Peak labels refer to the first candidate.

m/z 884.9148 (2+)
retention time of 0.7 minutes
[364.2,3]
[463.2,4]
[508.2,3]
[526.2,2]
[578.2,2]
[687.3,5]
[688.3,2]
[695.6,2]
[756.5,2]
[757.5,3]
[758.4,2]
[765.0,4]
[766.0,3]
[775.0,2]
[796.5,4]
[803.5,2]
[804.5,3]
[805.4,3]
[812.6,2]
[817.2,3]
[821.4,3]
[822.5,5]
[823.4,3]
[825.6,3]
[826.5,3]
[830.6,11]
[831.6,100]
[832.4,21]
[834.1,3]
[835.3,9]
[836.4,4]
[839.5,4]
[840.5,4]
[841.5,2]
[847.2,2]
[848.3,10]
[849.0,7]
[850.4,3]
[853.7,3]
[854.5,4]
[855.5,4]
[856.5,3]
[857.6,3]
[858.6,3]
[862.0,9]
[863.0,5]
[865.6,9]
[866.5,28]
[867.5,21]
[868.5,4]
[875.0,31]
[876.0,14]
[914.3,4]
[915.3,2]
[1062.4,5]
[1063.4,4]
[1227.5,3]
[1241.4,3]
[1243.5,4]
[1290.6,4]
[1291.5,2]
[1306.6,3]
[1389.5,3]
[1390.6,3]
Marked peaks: no ion series assigned
Best match: no reliable match
Neutral mass: 1767.815 Da

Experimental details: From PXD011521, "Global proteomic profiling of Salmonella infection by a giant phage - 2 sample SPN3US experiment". The protease used was trypsin. The spectra were recorded on LTQ Orbitrap Velos. Low-resolution MS/MS; allow 0.5 m/z on fragment masses.